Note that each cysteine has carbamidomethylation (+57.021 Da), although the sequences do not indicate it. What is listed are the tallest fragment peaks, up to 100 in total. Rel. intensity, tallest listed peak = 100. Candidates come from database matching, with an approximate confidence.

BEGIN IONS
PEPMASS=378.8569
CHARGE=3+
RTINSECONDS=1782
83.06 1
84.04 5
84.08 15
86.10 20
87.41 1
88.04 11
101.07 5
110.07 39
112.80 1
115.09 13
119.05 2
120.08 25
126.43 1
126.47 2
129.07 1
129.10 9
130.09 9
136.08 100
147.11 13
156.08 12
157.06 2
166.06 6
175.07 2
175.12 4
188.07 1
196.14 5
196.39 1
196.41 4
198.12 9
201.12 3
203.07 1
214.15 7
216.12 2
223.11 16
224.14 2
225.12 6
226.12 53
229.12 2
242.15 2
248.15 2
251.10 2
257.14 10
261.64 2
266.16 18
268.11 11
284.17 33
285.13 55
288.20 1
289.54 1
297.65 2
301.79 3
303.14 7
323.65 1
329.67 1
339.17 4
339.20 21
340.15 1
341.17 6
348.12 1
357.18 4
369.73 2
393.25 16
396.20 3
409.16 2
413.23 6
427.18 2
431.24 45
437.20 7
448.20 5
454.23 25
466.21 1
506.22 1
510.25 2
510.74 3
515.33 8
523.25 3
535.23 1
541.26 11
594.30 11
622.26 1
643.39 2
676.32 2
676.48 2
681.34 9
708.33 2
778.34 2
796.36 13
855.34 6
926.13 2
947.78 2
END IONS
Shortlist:
1) PQLDSYFHK | 99%
Mods: none
Elemental formula: C53H75N13O15
Error: -1.5 ppm
Intensity explained: 80%
Bond coverage: 7 of 8
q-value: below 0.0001
From protein: Peptidase M20 dimerisation domain-containing protein (SMACR_06937, A0A8S8ZS56)
Organism: Sordaria macrospora
Ions assigned: 147.11 y1, 284.17 y2, 431.24 y3, 216.12 y3++, 594.30 y4, 297.65 y4++, 681.34 y5, 341.17 y5++, 796.36 y6, 226.12 b2, 339.20 b3, 454.23 b4, 541.26 b5, 129.10 y1-H2O, 130.09 y1-NH3, 266.16 y2-H2O, 413.23 y3-H2O, 778.34 y6-H2O, 510.25 y8-H2O++, 510.74 y8-NH3++, 437.20 b4-NH3, 523.25 b5-H2O, 198.12 a2, 175.07 int. DS-CO, 201.12 int. LD-CO, 203.07 int. DS, 214.15 int. QL-CO, 223.11 int. SY-CO, 229.12 int. LD, 242.15 int. QL, 251.10 int. SY, 257.14 int. FH-CO, 285.13 int. FH, 357.18 int. QLD, 448.20 int. YFH, 535.23 int. SYFH, 84.04 imm Q-NH3, 84.08 imm K-NH3, 86.10 imm L/I, 88.04 imm D, 101.07 imm Q, 110.07 imm H, 120.08 imm F, 136.08 imm Y

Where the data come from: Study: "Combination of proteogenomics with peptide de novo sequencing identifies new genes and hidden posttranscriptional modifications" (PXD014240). Sample from Sordaria macrospora. Conditions of this sample: strain: R19027 (wild type); genotype: wild type; genome: PRJNA391581; material: mycelium; time: 7 days; medium: BMM liquid medium; method: trypsin digestion, pH 8. Protein cleavage by trypsin.